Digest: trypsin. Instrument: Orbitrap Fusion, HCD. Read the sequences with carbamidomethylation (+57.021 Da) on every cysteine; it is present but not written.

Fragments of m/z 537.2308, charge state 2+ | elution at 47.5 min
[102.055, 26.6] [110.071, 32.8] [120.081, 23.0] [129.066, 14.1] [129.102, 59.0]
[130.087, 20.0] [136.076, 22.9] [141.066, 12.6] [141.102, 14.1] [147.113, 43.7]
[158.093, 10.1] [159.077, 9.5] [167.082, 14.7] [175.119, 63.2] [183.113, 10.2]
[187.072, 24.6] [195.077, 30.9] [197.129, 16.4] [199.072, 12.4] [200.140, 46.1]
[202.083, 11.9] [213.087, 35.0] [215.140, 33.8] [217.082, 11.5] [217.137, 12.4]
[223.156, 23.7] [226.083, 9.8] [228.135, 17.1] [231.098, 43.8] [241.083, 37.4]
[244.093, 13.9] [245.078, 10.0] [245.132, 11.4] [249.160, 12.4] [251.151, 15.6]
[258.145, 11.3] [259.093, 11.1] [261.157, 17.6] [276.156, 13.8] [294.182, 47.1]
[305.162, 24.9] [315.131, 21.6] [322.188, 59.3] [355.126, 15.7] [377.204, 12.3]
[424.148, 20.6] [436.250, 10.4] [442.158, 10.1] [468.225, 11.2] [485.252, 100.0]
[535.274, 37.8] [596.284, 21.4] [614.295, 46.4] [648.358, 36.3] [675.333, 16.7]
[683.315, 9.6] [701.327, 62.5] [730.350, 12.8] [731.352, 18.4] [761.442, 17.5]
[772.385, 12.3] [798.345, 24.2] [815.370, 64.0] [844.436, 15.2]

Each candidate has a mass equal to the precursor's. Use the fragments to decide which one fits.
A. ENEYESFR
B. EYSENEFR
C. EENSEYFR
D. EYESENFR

C, that is, EENSEYFR.

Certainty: 99%
Fragment assignments:
  102.055 a1
  120.081 imm F
  136.076 imm Y
  158.093 y1-17
  175.119 y1
  199.072 internal-SE-18
  202.083 internal-NS
  217.082 internal-SE
  226.083 internal-EN-18
  231.098 a2
  241.083 b2-18
  244.093 internal-EN
  259.093 b2
  305.162 y2-17
  322.188 y2
  355.126 b3-18
  442.158 b4-18
  468.225 y3-17
  485.252 y3
  596.284 y4-18
  614.295 y4
  683.315 y5-18
  701.327 y5
  798.345 y6-17
  815.370 y6